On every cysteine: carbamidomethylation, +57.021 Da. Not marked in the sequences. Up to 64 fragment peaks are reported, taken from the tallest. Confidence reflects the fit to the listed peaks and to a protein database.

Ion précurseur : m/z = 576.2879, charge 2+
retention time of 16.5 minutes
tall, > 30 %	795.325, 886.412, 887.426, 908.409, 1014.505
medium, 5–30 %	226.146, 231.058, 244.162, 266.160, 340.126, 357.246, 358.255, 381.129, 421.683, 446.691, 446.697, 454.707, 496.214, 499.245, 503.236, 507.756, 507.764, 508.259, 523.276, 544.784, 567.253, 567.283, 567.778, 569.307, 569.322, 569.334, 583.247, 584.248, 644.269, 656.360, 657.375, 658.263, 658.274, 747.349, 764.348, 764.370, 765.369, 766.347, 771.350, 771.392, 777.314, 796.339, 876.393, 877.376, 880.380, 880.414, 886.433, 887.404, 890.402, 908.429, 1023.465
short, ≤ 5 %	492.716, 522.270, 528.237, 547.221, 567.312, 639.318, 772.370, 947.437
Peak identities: 244.16 [y2], 357.25 [y3], 569.33 [y5], 656.36 [y6], 771.39 [y7], 886.41 [y8], 1014.51 [y9], 507.76 [y9^2+], 266.16 [b2], 496.21 [b4], 583.25 [b5], 795.33 [b7], 908.41 [b8], 454.71 [b8^2+], 503.24 [b9^2+], 499.25 [y9-NH3^2+], 777.31 [b7-H2O], 890.40 [b8-H2O], 880.41 [a8], 567.28 [parent-H2O^2+], 567.78 [parent-NH3^2+], 231.06 [int. DD]
Sequences that fit: {"HKDDSPDLPK": "very strong"}
Matched intensity: 59%
Organism: Bos taurus
Order taken from the database: P6-D7

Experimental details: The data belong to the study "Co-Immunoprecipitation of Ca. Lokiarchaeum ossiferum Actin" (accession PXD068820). Organism: Candidatus Lokiarchaeum ossiferum. Recorded for this sample: material: formaldehyde-crosslinked cell lysate; treatment: IgG beads (control); extract: immunoprecipitation, on-bead digest. Proteins were cut into peptides with trypsin. What were the spectra measured on? timsTOF HT.